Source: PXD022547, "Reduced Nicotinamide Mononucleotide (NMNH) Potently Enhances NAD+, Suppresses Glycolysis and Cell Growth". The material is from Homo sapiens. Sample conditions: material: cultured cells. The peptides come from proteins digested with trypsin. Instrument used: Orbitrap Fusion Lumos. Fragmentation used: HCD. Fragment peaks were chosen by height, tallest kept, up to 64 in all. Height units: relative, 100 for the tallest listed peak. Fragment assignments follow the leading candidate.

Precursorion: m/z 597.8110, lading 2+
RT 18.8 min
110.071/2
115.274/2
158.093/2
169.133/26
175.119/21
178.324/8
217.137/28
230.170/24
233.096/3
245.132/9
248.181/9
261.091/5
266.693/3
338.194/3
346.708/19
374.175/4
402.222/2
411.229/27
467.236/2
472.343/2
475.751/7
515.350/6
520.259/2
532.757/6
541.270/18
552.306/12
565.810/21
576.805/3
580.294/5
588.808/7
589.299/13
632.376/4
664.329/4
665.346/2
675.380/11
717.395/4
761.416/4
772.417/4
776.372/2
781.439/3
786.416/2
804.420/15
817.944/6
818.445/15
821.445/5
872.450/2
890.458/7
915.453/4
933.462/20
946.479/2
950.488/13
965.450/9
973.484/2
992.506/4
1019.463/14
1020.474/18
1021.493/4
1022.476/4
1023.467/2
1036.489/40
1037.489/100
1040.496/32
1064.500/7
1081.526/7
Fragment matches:
175.119,y1
821.445,y4
411.229,y4++
950.488,y5
475.751,y5++
1081.526,y6
541.270,y6++
245.132,b2
374.175,b3
158.093,y1-NH3
515.350,y2-NH3
675.380,y3-NH3
804.420,y4-NH3
402.222,y4-H2O++
933.462,y5-NH3
467.236,y5-NH3++
1064.500,y6-NH3
532.757,y6-NH3++
217.137,a2
588.808,prec-H2O++
589.299,prec-NH3++
230.170,cleaved tag
Top hit: LMEEC(+57.02)K(+229.16)R
Posterior probability: 0.90
Also possible: none
Modifications: carbamidomethylation on C5 and a TMT 6/10/11-plex tag on K6; Chemical formula: C46[13C]4H88N13[15N]O15S2; Theoretical neutral mass: 1193.6100 Da; Mass error: -2.1 ppm; Matched intensity: 38%; Backbone bonds with an ion: 4 of 6; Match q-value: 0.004; Protein match: Vesicle-associated membrane protein-associated protein A (VAPA, Q9P0L0); Position in protein: 175-181; Taxon: Homo sapiens; Measured neutral mass: 1193.607 Da; Residues the ladder does not order: E4-K6